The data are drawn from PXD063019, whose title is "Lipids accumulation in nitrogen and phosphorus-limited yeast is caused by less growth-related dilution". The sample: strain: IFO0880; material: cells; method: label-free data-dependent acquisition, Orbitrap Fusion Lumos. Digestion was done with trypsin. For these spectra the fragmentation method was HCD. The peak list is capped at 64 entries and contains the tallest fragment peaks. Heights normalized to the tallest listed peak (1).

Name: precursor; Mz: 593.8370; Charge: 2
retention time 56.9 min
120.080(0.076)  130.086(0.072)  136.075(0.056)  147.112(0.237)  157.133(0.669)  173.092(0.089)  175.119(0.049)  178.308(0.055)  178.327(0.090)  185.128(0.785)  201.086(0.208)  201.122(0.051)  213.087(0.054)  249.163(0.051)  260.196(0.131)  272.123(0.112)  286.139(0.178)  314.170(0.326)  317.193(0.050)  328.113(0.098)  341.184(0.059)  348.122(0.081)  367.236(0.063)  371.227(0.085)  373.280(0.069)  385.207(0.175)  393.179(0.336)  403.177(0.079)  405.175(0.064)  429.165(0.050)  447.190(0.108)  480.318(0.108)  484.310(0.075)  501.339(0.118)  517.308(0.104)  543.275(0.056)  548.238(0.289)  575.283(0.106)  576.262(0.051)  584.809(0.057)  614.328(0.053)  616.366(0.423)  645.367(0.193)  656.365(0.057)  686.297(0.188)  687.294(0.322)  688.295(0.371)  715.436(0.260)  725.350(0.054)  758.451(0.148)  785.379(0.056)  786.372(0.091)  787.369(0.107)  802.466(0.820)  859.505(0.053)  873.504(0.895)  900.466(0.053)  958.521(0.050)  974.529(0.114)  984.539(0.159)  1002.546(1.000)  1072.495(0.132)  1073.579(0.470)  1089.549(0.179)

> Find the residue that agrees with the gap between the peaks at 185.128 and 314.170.
The step is 129.042; glutamate (E) has residue mass 129.043 and matches it.

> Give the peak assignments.
147.112: y1 +K | 260.196: y2 +I | 373.280: y3 +L | 501.339: y4 +Q | 616.366: y5 +D | 715.436: y6 +V | 802.466: y7 +S | 873.504: y8 +A | 1002.546: y9 +E | 1073.579: y10 +A | 185.128: b2 +LA | 314.170: b3 +E | 385.207: b4 +A | 130.086: y1-NH3 | 484.310: y4-NH3 | 984.539: y9-H2O | 157.133: a2 | 173.092: int AE-CO | 201.086: int AE | 272.123: int AEA

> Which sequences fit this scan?
LAEASVDQLIK [0.99]